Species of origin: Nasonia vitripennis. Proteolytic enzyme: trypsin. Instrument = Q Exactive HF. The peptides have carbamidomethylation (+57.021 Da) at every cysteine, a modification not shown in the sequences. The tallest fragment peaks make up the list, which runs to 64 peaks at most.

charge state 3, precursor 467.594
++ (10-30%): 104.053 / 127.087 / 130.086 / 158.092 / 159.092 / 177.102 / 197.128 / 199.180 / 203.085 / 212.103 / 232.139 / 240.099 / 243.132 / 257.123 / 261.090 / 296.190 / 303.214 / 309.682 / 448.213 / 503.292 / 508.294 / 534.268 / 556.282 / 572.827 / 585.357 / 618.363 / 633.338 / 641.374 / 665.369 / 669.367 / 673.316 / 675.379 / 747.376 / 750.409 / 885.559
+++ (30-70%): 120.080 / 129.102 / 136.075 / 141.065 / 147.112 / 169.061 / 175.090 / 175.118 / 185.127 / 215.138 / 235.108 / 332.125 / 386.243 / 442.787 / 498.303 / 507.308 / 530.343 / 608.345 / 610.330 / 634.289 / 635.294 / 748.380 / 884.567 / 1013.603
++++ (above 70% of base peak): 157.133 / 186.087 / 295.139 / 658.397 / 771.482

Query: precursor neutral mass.
1399.760 Da, from (m/z − 1.00728) × 3.

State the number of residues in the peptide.
12 amino acid residues.

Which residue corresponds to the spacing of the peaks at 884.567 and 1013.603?
Observed difference: 129.036. Matching residue: glutamate (E). Residue mass: 129.043.

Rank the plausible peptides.
ANAMEIIQNIRK - 99%

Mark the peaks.
771.48: y6; 186.09: b2; 658.40: y5; 507.31: y8(2+); 169.06: b2-NH3; 442.79: y7(2+); 608.35: y10(2+); 215.14: EI-CO internal; 498.30: y8-H2O(2+); 1013.60: y8; 129.10: y1-H2O; 332.13: AME internal; 175.09: AM-CO internal; 884.57: y7; 530.34: y4; 386.24: y6(2+); 147.11: y1; 572.83: y9(2+); 203.09: AM internal; 261.09: ME internal; 641.37: y5-NH3; 257.12: b3; 104.05: Imm-M; 158.09: a2; 240.10: b3-NH3; 243.13: EI internal; 130.09: y1-NH3; 665.37: y11(2+); 303.21: y2